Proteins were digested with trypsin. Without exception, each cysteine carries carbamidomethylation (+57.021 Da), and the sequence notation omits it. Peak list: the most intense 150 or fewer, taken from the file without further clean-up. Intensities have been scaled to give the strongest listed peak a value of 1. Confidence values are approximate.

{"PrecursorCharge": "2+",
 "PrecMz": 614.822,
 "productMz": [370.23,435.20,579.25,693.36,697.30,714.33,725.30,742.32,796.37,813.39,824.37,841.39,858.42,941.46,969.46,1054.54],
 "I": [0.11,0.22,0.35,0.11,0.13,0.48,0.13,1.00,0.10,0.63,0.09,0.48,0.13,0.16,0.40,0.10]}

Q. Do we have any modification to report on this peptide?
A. The answer is no.

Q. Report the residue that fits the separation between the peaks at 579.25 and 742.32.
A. The separation is 163.07, consistent with tyrosine (Y) at residue mass 163.06.

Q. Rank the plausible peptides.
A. RYDSGYVQLK (prob. 0.99)

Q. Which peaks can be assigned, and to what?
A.
742.32	b6
813.39	a7
714.33	a6
841.39	b7
969.46	b8
579.25	b5
435.20	b3
725.30	b6-NH3
824.37	b7-NH3

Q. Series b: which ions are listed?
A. b3, b5, b6, b7 and b8.

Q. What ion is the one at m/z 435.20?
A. m/z 435.20 is due to b3, that is, the first 3 residues (RYD), charge 1+.

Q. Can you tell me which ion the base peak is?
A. m/z 742.32 is b6: the first 6 residues (RYDSGY), charge 1+.

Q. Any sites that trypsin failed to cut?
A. Missed cleavage count: 1; located after R1.